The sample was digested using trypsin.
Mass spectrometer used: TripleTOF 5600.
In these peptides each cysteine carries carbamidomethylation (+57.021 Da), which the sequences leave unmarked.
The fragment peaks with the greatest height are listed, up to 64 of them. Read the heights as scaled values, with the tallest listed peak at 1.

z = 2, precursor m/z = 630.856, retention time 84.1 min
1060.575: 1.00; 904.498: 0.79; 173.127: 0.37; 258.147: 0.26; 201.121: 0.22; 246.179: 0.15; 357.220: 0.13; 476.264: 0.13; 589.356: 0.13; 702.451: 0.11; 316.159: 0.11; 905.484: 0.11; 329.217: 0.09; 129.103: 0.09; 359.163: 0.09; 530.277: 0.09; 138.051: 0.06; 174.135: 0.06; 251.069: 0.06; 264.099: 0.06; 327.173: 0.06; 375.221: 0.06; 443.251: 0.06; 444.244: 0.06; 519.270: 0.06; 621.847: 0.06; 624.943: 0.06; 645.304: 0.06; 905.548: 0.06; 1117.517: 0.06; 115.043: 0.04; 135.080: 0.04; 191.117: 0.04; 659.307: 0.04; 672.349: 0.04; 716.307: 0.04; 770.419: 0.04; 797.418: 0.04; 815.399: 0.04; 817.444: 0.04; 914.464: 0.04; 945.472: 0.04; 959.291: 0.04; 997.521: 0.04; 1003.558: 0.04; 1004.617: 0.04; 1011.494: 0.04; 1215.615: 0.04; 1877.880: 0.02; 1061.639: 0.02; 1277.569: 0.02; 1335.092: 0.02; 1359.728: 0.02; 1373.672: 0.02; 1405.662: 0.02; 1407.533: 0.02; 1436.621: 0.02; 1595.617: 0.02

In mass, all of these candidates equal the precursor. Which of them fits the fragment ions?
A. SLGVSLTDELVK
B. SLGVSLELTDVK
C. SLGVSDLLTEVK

The answer is C. Matching b and y ions: 8 for A, 8 for B and 13 for C.

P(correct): 0.99
Identified fragments:
173.127	a2+
201.121	b2+
246.179	y2+
258.147	b3+
329.217	a4+
357.220	b4+
375.221	y3+
444.244	b5+
476.264	y4+
589.356	y5+
621.847	prec-H2O++
672.349	b7+
702.451	y6+
817.444	y7+
904.498	y8+
997.521	b10-H2O+
1003.558	y9+
1060.575	y10+